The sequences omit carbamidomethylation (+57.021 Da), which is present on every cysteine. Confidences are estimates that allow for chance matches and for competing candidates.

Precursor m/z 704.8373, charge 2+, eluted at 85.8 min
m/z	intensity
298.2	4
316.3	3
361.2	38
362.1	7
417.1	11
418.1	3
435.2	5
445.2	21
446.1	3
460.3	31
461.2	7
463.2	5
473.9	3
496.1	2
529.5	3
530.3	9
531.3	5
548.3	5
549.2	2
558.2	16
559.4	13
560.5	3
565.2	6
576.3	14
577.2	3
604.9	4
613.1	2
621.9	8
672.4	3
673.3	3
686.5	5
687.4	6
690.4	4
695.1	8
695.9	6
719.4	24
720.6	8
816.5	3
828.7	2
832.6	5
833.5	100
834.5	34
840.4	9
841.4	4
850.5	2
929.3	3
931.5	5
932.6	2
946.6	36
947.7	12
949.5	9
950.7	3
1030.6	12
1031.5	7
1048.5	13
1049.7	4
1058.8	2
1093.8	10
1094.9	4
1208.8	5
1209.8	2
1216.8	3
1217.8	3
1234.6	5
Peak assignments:
833.5  y6
361.2  y2
946.6  y7
834.5  y6 isotope
460.3  y3
719.4  y5
445.2  b4-H2O
558.2  b5-H2O
576.3  b5
559.4  y4
1048.5  b9
1030.6  b9-H2O
947.7  y7 isotope
1093.8  y8
949.5  b8
720.6  y5 isotope
362.1  y2 isotope
461.2  y3 isotope
695.9  precursor-H2O++
548.3  a5
931.5  b8-H2O
435.2  a4
1234.6  b10
463.2  b4
298.2  b3-H2O
690.4  b6
1094.9  y8 isotope
604.9  y9++
1049.7  b9 isotope
673.3  b6-NH3
560.5  y4 isotope
672.4  b6-H2O
316.3  b3
577.2  b5 isotope
446.1  b4-H2O isotope
473.9  y7++
932.6  b8-H2O isotope
850.5  b7
Possible sequences:
#1 EADFINCVVWR - 0.99
Modifications: only the fixed ones
Precursor mass error: -0.3 ppm
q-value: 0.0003
Protein match: Single-stranded DNA-binding protein (HNR31_001118, A0A7V9Z5J9)
Protein positions: 45-55
Taxon: Thermaerobacillus caldiproteolyticus
Residues the ladder does not order: E1-A2

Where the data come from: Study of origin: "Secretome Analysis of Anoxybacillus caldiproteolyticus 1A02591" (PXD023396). Sample: Thermaerobacillus caldiproteolyticus. Sample conditions: strain: 1A02591; material: culture supernatant (secretome); medium: casein medium (0.3% casein, 0.2% yeast extract, artificial seawater, pH 7.5); time: 12 h growth at 55°C; extract: TCA/acetone precipitated proteins, trypsin digest; genome: JAEILW000000000. Protease for the digest: trypsin. Spectra were recorded on LTQ Orbitrap Elite using CID fragmentation. Fragment tolerance: 0.5 m/z.